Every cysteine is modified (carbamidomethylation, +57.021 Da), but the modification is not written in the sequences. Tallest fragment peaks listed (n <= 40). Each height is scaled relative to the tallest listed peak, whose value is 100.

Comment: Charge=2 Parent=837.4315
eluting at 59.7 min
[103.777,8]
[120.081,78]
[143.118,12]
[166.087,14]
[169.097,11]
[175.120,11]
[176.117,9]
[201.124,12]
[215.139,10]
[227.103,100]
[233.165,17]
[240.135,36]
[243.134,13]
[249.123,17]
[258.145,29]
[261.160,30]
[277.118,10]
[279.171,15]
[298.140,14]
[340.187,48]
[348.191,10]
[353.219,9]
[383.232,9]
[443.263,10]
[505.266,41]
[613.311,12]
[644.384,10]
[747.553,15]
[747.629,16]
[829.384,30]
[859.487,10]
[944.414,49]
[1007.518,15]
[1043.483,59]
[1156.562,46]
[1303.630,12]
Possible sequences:
* GISLFLVDSEYAGFR (very strong)
Formula: C78H116N18O23 | Theoretical neutral mass: 1672.8461 Da | Precursor mass error: +1.4 ppm | Matched intensity: 54% | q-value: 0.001 | Neutral mass: 1672.848 Da
Marked peaks:
  175.120 y1
  613.311 y5
  829.384 y7
  944.414 y8
  1043.483 y9
  1156.562 y10
  1303.630 y11
  258.145 b3
  240.135 b3-H2O
  353.219 b4-H2O
  143.118 a2
  201.124 int IS
  233.165 int LF-CO
  261.160 int LF
  348.191 int SLF
  120.081 immonium F

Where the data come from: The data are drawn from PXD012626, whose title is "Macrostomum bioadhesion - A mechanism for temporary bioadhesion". Sampled organism(s): Macrostomum lignano. Sample details: strain: DV1; material: tail tissue; extract: deglycosylated. Enzyme used for proteolysis: trypsin. These are HCD spectra acquired on Q Exactive.